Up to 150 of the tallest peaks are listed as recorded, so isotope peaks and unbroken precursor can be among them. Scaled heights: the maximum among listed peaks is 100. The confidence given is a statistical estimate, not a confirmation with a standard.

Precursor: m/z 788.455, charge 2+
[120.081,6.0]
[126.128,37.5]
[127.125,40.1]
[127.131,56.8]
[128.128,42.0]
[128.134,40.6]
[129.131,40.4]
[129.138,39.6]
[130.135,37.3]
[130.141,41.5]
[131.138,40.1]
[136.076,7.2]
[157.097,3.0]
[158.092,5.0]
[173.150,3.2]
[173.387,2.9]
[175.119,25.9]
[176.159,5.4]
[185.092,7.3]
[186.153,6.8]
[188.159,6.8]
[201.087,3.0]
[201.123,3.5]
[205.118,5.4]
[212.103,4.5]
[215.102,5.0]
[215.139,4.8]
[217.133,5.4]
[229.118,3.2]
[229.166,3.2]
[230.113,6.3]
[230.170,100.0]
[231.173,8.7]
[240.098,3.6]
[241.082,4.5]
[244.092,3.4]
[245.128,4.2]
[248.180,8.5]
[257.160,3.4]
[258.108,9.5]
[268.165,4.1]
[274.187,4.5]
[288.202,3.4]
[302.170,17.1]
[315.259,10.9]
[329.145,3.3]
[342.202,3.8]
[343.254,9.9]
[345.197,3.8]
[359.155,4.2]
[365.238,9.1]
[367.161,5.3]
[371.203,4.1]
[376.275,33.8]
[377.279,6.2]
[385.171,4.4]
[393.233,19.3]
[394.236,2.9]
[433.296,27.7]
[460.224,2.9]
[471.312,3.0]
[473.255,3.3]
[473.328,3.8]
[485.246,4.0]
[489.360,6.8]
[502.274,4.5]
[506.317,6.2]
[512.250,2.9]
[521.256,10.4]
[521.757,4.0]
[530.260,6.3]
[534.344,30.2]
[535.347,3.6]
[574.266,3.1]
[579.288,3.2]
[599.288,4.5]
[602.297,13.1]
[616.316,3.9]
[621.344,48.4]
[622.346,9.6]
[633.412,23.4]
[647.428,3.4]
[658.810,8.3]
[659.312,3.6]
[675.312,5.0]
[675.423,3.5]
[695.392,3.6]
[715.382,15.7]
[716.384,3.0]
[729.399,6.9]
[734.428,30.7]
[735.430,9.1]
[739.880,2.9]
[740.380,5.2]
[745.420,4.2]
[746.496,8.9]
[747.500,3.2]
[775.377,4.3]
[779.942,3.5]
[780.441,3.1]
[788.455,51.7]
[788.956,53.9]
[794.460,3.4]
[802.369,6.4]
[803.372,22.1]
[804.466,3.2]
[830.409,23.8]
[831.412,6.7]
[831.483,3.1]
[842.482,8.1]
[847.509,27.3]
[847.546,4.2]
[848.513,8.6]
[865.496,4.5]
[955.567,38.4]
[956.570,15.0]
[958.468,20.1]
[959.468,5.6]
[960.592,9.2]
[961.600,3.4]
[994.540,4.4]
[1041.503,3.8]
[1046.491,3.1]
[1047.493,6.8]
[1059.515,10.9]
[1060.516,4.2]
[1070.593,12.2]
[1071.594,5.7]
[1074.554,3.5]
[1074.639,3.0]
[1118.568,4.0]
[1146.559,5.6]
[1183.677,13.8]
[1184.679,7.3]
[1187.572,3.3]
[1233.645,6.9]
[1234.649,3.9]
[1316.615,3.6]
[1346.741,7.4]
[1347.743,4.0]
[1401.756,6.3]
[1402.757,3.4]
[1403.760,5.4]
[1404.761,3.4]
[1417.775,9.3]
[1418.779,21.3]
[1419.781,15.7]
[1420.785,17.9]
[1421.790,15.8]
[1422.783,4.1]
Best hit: (tmt)-YLDLILNNNVR
Match probability: 0.99
Calculated mass: 1574.8983 Da
Residues whose order the peaks leave open: none
What each peak is: intact tag = 230.17, reporter ion = 127.13, parent++ iso1 = 788.96, parent++ = 788.46, b3 = 621.34, reporter ion = 128.13, reporter ion = 130.14, reporter ion = 128.13, reporter ion = 129.13, reporter ion = 127.13, reporter ion = 131.14, reporter ion = 129.14, y8 = 955.57, reporter ion = 126.13, reporter ion = 130.14, b4 = 734.43, b5 = 847.51, y1 = 175.12, b1 = 393.23, y8 iso1 = 956.57, y10 = 1183.68, y9 = 1070.59, b3 iso1 = 622.35, b6 = 960.59, a1 = 365.24, b4 iso1 = 735.43, intact tag iso1 = 231.17, b5 iso1 = 848.51, y7 = 842.48, y10 iso1 = 1184.68, imm Y = 136.08, y6 = 729.40, b2 = 506.32, y9 iso1 = 1071.59, y1-NH3 = 158.09, y2 = 274.19, y4 = 502.27, y5-NH3 = 599.29, y3-NH3 = 371.20, y4-NH3 = 485.25, y5 = 616.32, LDL internal = 342.20, parent-NH3++ = 779.94, b6 iso1 = 961.60, y2-NH3 = 257.16, parent-NH3++ iso1 = 780.44, b7 = 1074.64, b1 iso1 = 394.24

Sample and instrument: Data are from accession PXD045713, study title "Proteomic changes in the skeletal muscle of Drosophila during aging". organism=Drosophila melanogaster. Sample conditions: run type: fraction series; strain: w1118; material: thorax (skeletal muscle), male; mixed conditions: age 1 week and 8 weeks; fraction: 10. Digestion protease: trypsin. Tandem mass spectra were obtained on Orbitrap Fusion by means of HCD fragmentation.